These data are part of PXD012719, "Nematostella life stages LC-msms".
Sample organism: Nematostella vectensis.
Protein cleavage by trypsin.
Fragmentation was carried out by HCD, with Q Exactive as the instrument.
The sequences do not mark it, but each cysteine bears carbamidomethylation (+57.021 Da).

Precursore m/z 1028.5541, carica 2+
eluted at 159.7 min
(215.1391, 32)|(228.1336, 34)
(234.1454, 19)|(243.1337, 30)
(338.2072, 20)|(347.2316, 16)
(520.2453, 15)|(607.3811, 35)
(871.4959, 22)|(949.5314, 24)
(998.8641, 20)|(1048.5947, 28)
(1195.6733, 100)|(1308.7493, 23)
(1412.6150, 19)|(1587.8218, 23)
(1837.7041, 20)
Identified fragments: a2 = 215.14, internal-LN = 228.13, y2 = 234.15, b2 = 243.13, b3-H2O = 338.21, y3 = 347.23, y5 = 607.38, y8 = 949.53, y9 = 1048.59, y10 = 1195.67, y11 = 1308.75
Assignment: EILNYDIFVNDIFLLSK
ID confidence: confident
Competing matches: none
PTMs: none
Chemical formula: C98H150N20O28
Calculated monoisotopic mass: 2055.0928 Da
Intensity explained: 75%